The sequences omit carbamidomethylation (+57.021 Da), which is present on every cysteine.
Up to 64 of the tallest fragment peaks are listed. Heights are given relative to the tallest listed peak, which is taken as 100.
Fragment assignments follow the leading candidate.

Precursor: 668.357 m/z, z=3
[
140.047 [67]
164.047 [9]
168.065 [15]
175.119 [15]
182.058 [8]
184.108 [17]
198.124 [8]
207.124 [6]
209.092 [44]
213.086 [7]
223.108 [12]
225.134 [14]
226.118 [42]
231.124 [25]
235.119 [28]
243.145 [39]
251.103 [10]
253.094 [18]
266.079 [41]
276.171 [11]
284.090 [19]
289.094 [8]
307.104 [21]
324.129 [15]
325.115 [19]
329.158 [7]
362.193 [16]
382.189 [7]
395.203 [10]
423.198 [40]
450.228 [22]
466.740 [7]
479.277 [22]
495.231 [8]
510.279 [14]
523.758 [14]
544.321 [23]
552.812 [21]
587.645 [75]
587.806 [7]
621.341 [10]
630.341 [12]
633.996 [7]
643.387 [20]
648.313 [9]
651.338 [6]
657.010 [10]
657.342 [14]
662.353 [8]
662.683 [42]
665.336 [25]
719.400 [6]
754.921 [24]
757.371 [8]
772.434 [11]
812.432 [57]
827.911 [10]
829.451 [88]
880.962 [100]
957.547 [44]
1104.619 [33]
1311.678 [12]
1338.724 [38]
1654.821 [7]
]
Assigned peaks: 175.119: y1 | 207.124: internal-PH-28 | 225.134: b2-18 | 226.118: b2-17 | 235.119: internal-PH | 243.145: b2 | 253.094: internal-HD | 276.171: internal-FK | 324.129: internal-HDA | 362.193: b3-18 | 382.189: internal-PHF | 423.198: internal-HDAV | 450.228: b8^2 | 479.277: y9^2 | 495.231: b4 | 510.279: internal-PHFK | 523.758: b9^2 | 544.321: y5 | 552.812: y10^2 | 587.645: y16^3 | 587.806: b10^2 | 621.341: y11^2 | 630.341: y17^3 | 643.387: y6 | 648.313: b6-17 | 662.353: p-18^3 | 662.683: p-17^3 | 665.336: b6 | 719.400: y13^2 | 754.921: y14^2 | 772.434: y7 | 812.432: y15^2 | 829.451: y8 | 880.962: y16^2 | 957.547: y9 | 1104.619: y10 | 1338.724: y12
Best match: NKHDAVPHFKGEVGQLAR (confidence 99%)
PTMs: none
Formula: C88H139N29O25
Explained intensity: 70%
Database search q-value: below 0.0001
Source protein: phosphoenolpyruvate carboxykinase (GTP) (NEMVEDRAFT_v1g166171, A7S417)
Position in protein: 94-111
Species: Nematostella vectensis
Stretches of unproven order: G14-A17

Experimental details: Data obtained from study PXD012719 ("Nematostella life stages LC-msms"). The sample comes from Nematostella vectensis. Proteolysis was carried out with trypsin. The measurements used Q Exactive as the mass spectrometer and HCD for fragmentation.